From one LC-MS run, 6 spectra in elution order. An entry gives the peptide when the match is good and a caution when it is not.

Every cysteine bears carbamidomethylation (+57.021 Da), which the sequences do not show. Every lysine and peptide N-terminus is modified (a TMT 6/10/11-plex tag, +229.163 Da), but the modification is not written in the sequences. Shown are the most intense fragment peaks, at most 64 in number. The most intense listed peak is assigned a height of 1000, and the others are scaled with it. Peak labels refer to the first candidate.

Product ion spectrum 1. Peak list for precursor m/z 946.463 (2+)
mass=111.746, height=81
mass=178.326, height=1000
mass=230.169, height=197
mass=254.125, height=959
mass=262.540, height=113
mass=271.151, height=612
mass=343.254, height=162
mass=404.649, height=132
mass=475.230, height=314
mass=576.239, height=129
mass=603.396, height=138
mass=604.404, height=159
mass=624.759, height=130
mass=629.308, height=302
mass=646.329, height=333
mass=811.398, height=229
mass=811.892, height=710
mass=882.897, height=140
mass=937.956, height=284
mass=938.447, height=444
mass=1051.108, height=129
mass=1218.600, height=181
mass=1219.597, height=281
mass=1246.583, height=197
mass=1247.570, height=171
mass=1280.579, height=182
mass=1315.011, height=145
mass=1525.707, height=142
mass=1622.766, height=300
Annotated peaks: -
Likeliest peptide: unknown
Observed mass: 1890.911 Da

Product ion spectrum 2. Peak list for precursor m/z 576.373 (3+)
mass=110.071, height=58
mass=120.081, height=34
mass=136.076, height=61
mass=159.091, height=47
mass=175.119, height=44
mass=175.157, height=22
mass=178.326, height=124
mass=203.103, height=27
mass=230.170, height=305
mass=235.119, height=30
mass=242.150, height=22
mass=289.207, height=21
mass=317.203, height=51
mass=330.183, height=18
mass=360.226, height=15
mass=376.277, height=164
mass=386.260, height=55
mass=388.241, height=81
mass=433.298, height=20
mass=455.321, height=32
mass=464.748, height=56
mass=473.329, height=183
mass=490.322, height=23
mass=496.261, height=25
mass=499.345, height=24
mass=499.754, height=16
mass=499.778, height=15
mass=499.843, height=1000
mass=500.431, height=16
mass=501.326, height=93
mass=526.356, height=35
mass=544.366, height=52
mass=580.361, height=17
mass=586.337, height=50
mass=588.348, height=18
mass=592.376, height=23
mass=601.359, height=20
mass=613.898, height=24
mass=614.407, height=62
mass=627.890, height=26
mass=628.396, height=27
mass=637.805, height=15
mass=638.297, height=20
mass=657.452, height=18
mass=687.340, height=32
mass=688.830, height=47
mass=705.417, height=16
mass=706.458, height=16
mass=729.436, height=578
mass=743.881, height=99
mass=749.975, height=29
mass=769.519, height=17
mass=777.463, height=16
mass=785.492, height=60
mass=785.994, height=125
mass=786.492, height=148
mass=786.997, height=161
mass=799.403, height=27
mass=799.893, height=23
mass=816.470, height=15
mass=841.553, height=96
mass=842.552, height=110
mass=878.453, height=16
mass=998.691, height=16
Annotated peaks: -
Likeliest peptide: no reliable match
Observed mass: 1726.097 Da

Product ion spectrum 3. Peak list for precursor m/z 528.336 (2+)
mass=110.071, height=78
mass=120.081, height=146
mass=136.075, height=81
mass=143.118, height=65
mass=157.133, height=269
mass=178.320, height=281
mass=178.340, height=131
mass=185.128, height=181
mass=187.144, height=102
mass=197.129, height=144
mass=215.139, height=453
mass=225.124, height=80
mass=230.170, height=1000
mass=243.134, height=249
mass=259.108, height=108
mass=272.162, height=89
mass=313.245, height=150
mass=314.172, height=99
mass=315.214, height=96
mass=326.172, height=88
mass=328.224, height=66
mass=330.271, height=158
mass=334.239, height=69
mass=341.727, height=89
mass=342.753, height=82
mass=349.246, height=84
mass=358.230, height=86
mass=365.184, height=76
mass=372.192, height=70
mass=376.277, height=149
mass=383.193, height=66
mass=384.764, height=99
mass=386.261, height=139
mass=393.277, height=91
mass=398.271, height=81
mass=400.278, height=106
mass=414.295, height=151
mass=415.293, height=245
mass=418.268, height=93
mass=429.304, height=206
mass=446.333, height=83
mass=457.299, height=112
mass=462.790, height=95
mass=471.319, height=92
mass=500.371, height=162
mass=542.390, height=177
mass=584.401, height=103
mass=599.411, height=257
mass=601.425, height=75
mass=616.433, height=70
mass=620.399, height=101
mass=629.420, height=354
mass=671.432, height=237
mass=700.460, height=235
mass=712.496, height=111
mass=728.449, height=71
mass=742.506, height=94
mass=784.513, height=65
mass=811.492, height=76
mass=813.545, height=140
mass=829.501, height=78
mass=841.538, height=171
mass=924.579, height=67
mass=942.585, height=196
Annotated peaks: -
Likeliest peptide: no peptide assigned
Observed mass: 1054.657 Da

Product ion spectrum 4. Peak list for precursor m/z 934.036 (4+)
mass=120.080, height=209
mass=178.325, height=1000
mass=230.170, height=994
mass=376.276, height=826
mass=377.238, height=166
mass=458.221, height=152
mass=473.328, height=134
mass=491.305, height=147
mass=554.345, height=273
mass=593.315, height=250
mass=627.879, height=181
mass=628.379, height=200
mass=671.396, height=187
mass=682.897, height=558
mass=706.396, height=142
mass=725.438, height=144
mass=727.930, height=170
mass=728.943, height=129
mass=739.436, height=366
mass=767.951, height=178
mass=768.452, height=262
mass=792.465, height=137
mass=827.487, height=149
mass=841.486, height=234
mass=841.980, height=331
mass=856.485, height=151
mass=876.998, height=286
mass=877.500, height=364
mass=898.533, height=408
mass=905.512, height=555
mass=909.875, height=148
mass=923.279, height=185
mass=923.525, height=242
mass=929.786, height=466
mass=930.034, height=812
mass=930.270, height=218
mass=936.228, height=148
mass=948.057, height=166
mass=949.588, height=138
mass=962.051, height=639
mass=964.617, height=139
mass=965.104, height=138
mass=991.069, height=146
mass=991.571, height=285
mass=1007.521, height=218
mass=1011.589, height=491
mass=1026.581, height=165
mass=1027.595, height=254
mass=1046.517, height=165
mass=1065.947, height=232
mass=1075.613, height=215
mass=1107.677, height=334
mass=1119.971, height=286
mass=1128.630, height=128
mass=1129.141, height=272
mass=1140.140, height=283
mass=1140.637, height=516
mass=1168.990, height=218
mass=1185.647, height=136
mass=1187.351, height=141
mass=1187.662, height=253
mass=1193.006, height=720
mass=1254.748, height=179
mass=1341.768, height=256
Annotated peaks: y1 376.28 | y2 491.31 | y6 1107.68 | y6 2+ 554.35 | y7 1254.75 | y7 2+ 627.88 | y8 1341.77 | y8 2+ 671.40 | y9 2+ 727.93 | y10 2+ 792.47 | y11 2+ 856.49 | y14 2+ 991.07 | y15 2+ 1026.58 | y17 2+ 1128.63 | b1 377.24 | b3 593.32 | b4 706.40 | b7 1007.52 | b8 2+ 682.90 | b9 2+ 739.44 | b10 2+ 767.95 | b11 2+ 841.49 | b12 2+ 877.00 | b13 2+ 905.51 | b14 2+ 962.05 | b15 2+ 1011.59 | b16 2+ 1075.61 | b17 2+ 1140.14 | b25 3+ 1119.97 | b18-H2O 2+ 1187.66 | precursor-NH3 4+ 929.79 | QEIS internal 458.22 | Imm-F 120.08 | cleaved tag 230.17 | y7 2+ M+1 628.38 | b10 2+ M+1 768.45 | b11 2+ M+1 841.98 | b12 2+ M+1 877.50 | precursor-NH3 4+ M+1 930.03 | y14 2+ M+1 991.57 | y17 2+ M+1 1129.14 | b17 2+ M+1 1140.64
Likeliest peptide: FSELTAEKLGFAGLVQEISFGTTKDK, 0.99
Modifications: only the fixed ones | Molecular formula: C160[13C]16H282N34[15N]4O49 | Bonds covered: 19 of 25 | Protein: T-complex protein 1 subunit epsilon (CCT5, P48643) | Observed mass: 3732.115 Da | Stretches of unproven order: S2-E3, T5-E7, G21-K24

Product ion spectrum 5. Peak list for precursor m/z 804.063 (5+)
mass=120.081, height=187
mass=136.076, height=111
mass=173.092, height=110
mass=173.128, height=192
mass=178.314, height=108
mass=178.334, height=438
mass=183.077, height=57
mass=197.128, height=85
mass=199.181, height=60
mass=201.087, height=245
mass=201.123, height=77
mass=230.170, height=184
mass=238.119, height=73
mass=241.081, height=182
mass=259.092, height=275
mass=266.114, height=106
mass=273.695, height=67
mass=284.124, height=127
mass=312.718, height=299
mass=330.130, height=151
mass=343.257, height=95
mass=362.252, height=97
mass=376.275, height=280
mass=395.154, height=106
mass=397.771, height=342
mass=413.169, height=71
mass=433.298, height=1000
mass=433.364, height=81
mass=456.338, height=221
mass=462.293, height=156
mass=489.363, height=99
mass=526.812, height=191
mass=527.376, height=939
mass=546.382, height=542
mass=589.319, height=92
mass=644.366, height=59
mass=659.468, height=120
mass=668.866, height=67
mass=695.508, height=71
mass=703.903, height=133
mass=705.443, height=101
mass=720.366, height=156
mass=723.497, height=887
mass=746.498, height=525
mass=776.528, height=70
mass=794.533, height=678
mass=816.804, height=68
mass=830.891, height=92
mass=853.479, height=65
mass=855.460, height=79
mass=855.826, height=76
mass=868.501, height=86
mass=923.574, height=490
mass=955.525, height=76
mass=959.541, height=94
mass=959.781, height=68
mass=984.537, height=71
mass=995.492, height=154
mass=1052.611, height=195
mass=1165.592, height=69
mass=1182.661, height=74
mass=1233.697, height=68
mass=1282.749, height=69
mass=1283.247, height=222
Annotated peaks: -
Likeliest peptide: none found
Observed mass: 4015.279 Da

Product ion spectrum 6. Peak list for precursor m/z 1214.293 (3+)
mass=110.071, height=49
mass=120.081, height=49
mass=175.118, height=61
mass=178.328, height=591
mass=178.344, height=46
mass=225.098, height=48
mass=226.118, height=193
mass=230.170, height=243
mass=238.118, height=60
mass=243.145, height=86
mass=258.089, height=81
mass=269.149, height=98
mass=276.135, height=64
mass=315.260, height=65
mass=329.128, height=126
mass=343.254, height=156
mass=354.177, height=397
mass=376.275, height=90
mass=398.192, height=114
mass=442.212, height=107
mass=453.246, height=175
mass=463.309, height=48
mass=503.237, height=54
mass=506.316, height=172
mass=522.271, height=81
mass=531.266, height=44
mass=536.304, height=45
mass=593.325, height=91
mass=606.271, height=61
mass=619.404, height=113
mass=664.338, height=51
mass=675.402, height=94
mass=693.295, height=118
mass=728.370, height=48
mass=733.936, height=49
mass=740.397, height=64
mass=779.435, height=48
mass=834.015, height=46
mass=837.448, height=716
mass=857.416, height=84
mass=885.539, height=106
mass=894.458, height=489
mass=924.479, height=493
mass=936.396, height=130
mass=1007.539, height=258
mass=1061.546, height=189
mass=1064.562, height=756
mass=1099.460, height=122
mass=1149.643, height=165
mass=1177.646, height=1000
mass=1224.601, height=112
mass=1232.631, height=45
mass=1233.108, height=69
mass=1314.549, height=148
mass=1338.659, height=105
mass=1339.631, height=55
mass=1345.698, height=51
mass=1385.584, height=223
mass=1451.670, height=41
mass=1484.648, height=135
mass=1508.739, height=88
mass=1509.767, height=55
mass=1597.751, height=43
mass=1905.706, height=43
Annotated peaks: y1 376.28 | y2 536.30 | y3 593.33 | y4 740.40 | y5 837.45 | y6 924.48 | y7 1061.55 | y7 2+ 531.27 | y8 1224.60 | y9 1338.66 | y11 1508.74 | y19 2+ 1232.63 | b1 343.25 | b2 506.32 | b3 619.40 | b4 779.44 | b5 894.46 | b6 1007.54 | b7 1064.56 | b8 1177.65 | y7-H2O 2+ 522.27 | a1 315.26 | HS internal 225.10 | PQ internal 226.12 | FQ internal 276.14 | PQQ internal 354.18 | PQQV internal 453.25 | PQQVFQ internal 728.37 | Imm-H 110.07 | Imm-F 120.08 | cleaved tag 230.17
Likeliest peptide: IYLCDIGIPQQVFQEVGINYHSPFGCK, 0.99
Modifications: only the fixed ones | Molecular formula: C161[13C]8H256N38[15N]2O45S2 | Bonds covered: 18 of 26 | Protein: Enhancer of mRNA-decapping protein 3 (EDC3, Q96F86) | Observed mass: 3639.857 Da | Stretches of unproven order: P9-V16, G17-I18

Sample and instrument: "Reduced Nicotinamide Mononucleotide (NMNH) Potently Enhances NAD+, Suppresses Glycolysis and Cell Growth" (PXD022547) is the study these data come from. The sample is from Homo sapiens. Recorded for this sample: material: cultured cells. Digestion of the proteins employed trypsin. Fragmentation was carried out by HCD, with Orbitrap Fusion Lumos as the instrument.